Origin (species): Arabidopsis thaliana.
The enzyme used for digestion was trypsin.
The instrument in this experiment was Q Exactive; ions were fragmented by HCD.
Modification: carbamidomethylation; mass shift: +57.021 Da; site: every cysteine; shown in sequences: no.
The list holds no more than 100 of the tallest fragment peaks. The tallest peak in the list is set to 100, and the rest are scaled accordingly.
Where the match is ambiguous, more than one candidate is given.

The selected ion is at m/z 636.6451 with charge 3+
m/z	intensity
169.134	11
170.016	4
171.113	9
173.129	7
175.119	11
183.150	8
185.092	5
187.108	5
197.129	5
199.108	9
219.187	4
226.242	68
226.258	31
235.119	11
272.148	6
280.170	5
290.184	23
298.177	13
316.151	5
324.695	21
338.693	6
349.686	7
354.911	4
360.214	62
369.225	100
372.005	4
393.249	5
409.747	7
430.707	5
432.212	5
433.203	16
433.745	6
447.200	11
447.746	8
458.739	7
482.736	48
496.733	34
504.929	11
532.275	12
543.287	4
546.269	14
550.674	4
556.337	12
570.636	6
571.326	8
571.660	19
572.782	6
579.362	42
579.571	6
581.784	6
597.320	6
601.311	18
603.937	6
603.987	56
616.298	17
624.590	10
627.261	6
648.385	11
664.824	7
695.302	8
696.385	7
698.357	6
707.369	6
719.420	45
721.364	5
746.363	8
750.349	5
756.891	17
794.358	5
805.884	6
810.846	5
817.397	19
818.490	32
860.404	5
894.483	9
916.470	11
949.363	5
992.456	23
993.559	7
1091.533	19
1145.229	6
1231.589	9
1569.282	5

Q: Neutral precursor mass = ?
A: The value is 1906.913 Da, the product of (m/z − 1.00728) and 3.

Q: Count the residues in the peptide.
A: Residues: 17.

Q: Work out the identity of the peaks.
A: PV-CO internal = 169.13, a2 = 171.11, y1 = 175.12, PV internal = 197.13, b2 = 199.11, PH internal = 235.12, b3-H2O = 280.17, y5^2+ = 290.18, b3 = 298.18, y6-H3PO4^2+ = 324.70, b7-H3PO4^2+ = 349.69, y7-H3PO4^2+ = 360.21, y3 = 369.23, PPVV internal = 393.25, y8-H3PO4^2+ = 409.75, b8^2+ = 447.20, b9-H3PO4^2+ = 447.75, y8^2+ = 458.74, b9^2+ = 496.73, b10^2+ = 546.27, y11-H3PO4^2+ = 556.34, b11-H2O^2+ = 572.78, y5 = 579.36, b11^2+ = 581.78, b6-H3PO4 = 601.31, prec-H3PO4^3+ = 603.99, b12-H3PO4^2+ = 616.30, y6-H3PO4 = 648.39, b13-H3PO4^2+ = 664.82, b7-H3PO4 = 698.36, y7-H3PO4 = 719.42, b14-H3PO4^2+ = 721.36, y6 = 746.36, y14-H3PO4^2+ = 756.89, y14^2+ = 805.88, y7 = 817.40, y8-H3PO4 = 818.49, b9-H3PO4 = 894.48, y8 = 916.47, b9 = 992.46, b10-H3PO4 = 993.56, b10 = 1091.53, b12-H3PO4 = 1231.59

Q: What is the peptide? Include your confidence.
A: TPVPHS[Phospho]PPVVAS[Phospho]PIPPR 0.99

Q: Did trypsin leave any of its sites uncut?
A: Missed sites: 0.

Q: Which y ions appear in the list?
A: y1, y3, y5, y6, y7, y8 and y14.

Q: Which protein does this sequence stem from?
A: Protein transport protein SEC23 A (SEC23A, Q84WV4), residues 30 to 46; it is shared, with other genes numbering 3.